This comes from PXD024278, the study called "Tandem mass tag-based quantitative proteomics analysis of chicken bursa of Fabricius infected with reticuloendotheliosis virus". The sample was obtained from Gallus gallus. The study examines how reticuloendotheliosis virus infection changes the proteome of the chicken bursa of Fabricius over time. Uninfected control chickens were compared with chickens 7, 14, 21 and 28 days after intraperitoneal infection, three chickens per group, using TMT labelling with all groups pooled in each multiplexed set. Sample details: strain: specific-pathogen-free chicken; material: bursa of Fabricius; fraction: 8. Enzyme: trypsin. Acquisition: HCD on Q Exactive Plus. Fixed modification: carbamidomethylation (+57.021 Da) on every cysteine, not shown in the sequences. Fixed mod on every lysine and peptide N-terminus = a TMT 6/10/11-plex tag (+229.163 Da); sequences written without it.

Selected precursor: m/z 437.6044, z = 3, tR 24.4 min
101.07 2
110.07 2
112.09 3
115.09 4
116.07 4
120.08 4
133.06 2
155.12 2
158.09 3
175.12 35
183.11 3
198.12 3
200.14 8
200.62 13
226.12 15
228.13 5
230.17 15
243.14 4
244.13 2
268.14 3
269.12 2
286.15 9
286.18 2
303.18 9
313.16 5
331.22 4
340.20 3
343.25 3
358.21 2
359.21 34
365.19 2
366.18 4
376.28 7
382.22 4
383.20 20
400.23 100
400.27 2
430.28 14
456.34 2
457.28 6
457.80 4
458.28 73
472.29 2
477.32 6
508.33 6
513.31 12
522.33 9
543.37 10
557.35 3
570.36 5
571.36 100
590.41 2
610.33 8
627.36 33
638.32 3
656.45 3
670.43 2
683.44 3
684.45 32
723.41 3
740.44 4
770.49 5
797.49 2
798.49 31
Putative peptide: EVLINIPQR, 0.99
PTMs: only the fixed ones
Calculated monoisotopic mass: 1309.7921 Da
Matched intensity: 84%
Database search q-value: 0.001
Order not fixed by the main ion series: none
Peak identities:
101.07 2 imm(Q)
110.07 2 unassigned
112.09 3 imm(R-NH3)
115.09 4 unassigned
116.07 4 unassigned
120.08 4 unassigned
133.06 2 unassigned
155.12 2 unassigned
158.09 3 y1-NH3
175.12 35 y1
183.11 3 unassigned
198.12 3 internal PQ-CO
200.14 8 internal IN-CO
200.62 13 y3^2
226.12 15 internal PQ
228.13 5 internal IN
230.17 15 tag ion
243.14 4 unassigned
244.13 2 unassigned
268.14 3 unassigned
269.12 2 unassigned
286.15 9 y2-NH3
286.18 2 unassigned
303.18 9 y2
313.16 5 unassigned
331.22 4 a1
340.20 3 unassigned
343.25 3 unassigned
358.21 2 unassigned
359.21 34 b1
365.19 2 unassigned
366.18 4 unassigned
376.28 7 unassigned
382.22 4 y3-H2O
383.20 20 y3-NH3
400.23 100 y3
400.27 2 unassigned
430.28 14 a2
456.34 2 unassigned
457.28 6 unassigned
457.80 4 unassigned
458.28 73 b2
472.29 2 unassigned
477.32 6 unassigned
508.33 6 unassigned
513.31 12 y4
522.33 9 unassigned
543.37 10 a3
557.35 3 unassigned
570.36 5 unassigned
571.36 100 b3
590.41 2 unassigned
610.33 8 y5-NH3
627.36 33 y5
638.32 3 unassigned
656.45 3 a4
670.43 2 unassigned
683.44 3 unassigned
684.45 32 b4
723.41 3 y6-NH3
740.44 4 y6
770.49 5 a5
797.49 2 unassigned
798.49 31 b5